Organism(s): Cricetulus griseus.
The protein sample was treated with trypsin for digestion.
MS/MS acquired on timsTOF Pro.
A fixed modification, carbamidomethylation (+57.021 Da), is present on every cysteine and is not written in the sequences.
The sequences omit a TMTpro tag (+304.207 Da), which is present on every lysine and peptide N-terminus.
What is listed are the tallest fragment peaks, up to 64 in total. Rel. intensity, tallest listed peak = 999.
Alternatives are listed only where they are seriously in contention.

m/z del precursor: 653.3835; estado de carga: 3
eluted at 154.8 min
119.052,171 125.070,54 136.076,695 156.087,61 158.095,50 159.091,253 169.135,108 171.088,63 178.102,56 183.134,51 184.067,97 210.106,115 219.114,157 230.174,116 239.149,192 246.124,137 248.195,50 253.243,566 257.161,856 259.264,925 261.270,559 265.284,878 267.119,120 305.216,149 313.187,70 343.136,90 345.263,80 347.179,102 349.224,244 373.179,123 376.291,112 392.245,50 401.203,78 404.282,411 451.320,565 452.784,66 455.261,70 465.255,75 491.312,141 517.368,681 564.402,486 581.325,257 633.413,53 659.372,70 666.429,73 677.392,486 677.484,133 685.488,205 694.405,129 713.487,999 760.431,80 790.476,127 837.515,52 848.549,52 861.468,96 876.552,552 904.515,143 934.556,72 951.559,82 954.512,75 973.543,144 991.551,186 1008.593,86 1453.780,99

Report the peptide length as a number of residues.
Length: 11 residues.

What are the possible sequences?
  VLPVYMNCLLK (99%)

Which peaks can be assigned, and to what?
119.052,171 [unassigned] 125.070,54 [unassigned] 136.076,695 [immonium Y] 156.087,61 [unassigned] 158.095,50 [unassigned] 159.091,253 [unassigned] 169.135,108 [unassigned] 171.088,63 [unassigned] 178.102,56 [unassigned] 183.134,51 [unassigned] 184.067,97 [unassigned] 210.106,115 [unassigned] 219.114,157 [unassigned] 230.174,116 [unassigned] 239.149,192 [unassigned] 246.124,137 [unassigned] 248.195,50 [unassigned] 253.243,566 [unassigned] 257.161,856 [unassigned] 259.264,925 [unassigned] 261.270,559 [unassigned] 265.284,878 [unassigned] 267.119,120 [unassigned] 305.216,149 [whole tag] 313.187,70 [unassigned] 343.136,90 [unassigned] 345.263,80 [unassigned] 347.179,102 [unassigned] 349.224,244 [unassigned] 373.179,123 [unassigned] 376.291,112 [a(1)] 392.245,50 [unassigned] 401.203,78 [unassigned] 404.282,411 [b(1)] 451.320,565 [y(1)] 452.784,66 [unassigned] 455.261,70 [unassigned] 465.255,75 [unassigned] 491.312,141 [unassigned] 517.368,681 [b(2)] 564.402,486 [y(2)] 581.325,257 [unassigned] 633.413,53 [unassigned] 659.372,70 [unassigned] 666.429,73 [unassigned] 677.392,486 [unassigned] 677.484,133 [y(3)] 685.488,205 [a(4)] 694.405,129 [unassigned] 713.487,999 [b(4)] 760.431,80 [unassigned] 790.476,127 [unassigned] 837.515,52 [y(4)] 848.549,52 [a(5)] 861.468,96 [unassigned] 876.552,552 [b(5)] 904.515,143 [unassigned] 934.556,72 [unassigned] 951.559,82 [y(5)] 954.512,75 [unassigned] 973.543,144 [unassigned] 991.551,186 [unassigned] 1008.593,86 [unassigned] 1453.780,99 [unassigned]

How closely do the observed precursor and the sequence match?
The calculated m/z comes out at 653.3869, for an error of -5.3 ppm.

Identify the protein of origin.
Protein transport protein Sec24D isoform X2 (Sec24d, A0A9J7FAJ7), residues 827 to 837 (not unique: other genes encoding it, 2).

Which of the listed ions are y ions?
y1, y2, y3, y4 and y5.

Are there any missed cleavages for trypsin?
No missed cleavages.